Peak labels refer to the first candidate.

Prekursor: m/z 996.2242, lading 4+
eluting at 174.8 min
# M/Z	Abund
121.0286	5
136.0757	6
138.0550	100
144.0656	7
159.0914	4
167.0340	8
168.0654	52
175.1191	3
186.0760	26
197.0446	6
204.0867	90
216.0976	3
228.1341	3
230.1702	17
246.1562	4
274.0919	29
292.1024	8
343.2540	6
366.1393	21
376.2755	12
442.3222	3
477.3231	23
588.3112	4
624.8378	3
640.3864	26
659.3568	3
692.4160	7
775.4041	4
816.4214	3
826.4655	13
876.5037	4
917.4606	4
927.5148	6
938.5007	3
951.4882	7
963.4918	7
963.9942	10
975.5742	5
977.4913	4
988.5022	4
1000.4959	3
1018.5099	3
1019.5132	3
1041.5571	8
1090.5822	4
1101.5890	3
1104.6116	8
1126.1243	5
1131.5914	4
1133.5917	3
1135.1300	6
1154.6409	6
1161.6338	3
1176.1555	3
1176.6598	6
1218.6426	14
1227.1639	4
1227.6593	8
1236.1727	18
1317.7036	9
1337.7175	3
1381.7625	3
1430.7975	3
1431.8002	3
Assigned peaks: 138.0550 is oxonium HexNAc fragment | 204.0867 is oxonium HexNAc | 168.0654 is oxonium HexNAc-2H2O | 186.0760 is oxonium HexNAc-H2O | 640.3864 is y3 | 477.3231 is y2 | 366.1393 is oxonium HexHexNAc | 1236.1727 is Y1^2 | 230.1702 is tag ion | 826.4655 is y4 | 376.2755 is y1 | 1041.5571 is y6 | 144.0656 is oxonium HexNAc fragment | 927.5148 is y5 | 343.2540 is b1 | 136.0757 is immonium Y | 1154.6409 is y7 | 159.0914 is immonium W | 228.1341 is int(QV) | 1337.7175 is Y2^2 | 1381.7625 is y9 | 216.0976 is int(NT)
Proposed peptides:
1) [TMT6plex]-LNDTTLQVLNTWYTK[TMT6plex] with an N-glycan of about 1712 Da, composition not settled, taking the precursor as the M+2 isotope peak - very likely
Observed mass: 3980.868 Da

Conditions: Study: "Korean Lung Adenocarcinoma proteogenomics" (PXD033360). Source species: Homo sapiens. Digestion enzyme: trypsin. How were the spectra acquired? On Q Exactive, using HCD.